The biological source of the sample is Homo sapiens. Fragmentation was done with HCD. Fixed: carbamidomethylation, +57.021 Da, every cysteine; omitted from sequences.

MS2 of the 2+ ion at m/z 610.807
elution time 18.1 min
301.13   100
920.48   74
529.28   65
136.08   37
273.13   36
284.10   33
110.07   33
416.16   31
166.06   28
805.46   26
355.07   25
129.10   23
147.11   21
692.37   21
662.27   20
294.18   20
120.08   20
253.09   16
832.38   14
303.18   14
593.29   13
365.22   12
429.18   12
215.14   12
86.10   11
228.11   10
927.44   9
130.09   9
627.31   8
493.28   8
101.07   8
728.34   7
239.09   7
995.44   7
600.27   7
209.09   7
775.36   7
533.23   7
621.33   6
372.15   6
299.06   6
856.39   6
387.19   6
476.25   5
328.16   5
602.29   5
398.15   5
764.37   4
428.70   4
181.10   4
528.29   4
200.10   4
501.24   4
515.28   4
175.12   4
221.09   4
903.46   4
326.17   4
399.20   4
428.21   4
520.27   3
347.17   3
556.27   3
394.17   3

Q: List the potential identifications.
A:
1) YHDIAQQAFK	almost certain, 99%

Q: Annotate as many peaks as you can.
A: 86.10 [immonium L/I] | 101.07 [immonium Q] | 110.07 [immonium H] | 120.08 [immonium F] | 129.10 [y1-H2O] | 130.09 [y1-NH3] | 136.08 [immonium Y] | 147.11 [y1] | 200.10 [int AQ] | 253.09 [int HD] | 273.13 [a2] | 294.18 [y2] | 301.13 [b2] | 328.16 [int AQQ] | 347.17 [int QAF] | 365.22 [y3] | 398.15 [b3-H2O] | 399.20 [int AQQA] | 416.16 [b3] | 428.21 [int DIAQ] | 428.70 [b7(2+)] | 476.25 [y4-NH3] | 493.28 [y4] | 520.27 [y9-H2O(2+)] | 529.28 [y9(2+)] | 600.27 [b5] | 602.29 [prec-NH3(2+)] | 621.33 [y5] | 692.37 [y6] | 728.34 [b6] | 805.46 [y7] | 856.39 [b7] | 903.46 [y8-NH3] | 920.48 [y8] | 927.44 [b8]

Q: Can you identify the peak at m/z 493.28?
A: m/z 493.28 = y4; the last 4 residues (QAFK), charge 1+.

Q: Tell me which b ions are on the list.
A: b2, b3, b5, b6, b7 and b8.